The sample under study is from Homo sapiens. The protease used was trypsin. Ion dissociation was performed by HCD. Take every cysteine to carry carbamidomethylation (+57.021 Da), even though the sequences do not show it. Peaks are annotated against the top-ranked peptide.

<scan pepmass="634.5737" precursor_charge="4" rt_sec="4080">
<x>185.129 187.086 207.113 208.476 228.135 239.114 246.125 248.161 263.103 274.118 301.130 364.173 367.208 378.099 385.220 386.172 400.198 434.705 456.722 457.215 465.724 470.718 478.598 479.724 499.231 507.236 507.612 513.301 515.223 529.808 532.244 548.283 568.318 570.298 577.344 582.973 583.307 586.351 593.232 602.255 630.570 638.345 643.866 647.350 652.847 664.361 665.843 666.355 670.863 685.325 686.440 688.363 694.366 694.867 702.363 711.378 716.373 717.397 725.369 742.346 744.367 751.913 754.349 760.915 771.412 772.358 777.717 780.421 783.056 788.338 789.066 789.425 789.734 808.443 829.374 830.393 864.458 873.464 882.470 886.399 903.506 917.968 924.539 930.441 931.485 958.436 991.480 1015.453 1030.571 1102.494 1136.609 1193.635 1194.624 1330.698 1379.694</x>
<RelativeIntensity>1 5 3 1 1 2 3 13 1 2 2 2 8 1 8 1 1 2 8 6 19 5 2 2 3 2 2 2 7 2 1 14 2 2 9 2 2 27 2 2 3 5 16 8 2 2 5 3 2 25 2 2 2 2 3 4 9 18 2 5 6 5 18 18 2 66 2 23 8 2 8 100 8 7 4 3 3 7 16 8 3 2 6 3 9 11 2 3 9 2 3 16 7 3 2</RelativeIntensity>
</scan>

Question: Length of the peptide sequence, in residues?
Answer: It contains 22 residues.

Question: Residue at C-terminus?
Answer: K, lysine.

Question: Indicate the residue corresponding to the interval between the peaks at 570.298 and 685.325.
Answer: Observed 115.027, residue mass 115.027, matched to aspartate (D).

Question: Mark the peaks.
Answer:
185.129	internal AI
239.114	internal HT
246.125	internal SW-CO
248.161	y2
263.103	internal FD
274.118	internal SW
301.130	internal YH
367.208	y3-H2O
385.220	y3
400.198	internal VYH
470.718	b8-H2O^2
478.598	y12^3
479.724	b8^2
499.231	b9-H2O^2
507.612	y13^3
515.223	internal ERND
529.808	y9^2
548.283	y4
570.298	b5
577.344	y10-H2O^2
586.351	y10^2
643.866	y11^2
647.350	y5
685.325	b6
717.397	y12^2
744.367	a7
751.913	y13-H2O^2
754.349	b7-H2O
760.915	y13^2
772.358	b7
780.421	y14-H2O^2
789.066	y20^3
789.425	y14^2
873.464	y15-H2O^2
882.470	y15^2
930.441	a8
958.436	b8
1015.453	b9
1102.494	b10

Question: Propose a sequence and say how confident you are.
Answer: {"GLERNDSWGSFDLRAAIVYHTK": "99%"}

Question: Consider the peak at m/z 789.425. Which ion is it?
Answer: The identity of the m/z 789.425 peak is y14^2: the last 14 residues (GSFDLRAAIVYHTK), charge 2+.

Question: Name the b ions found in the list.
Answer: b5, b6, b7, b8, b9 and b10.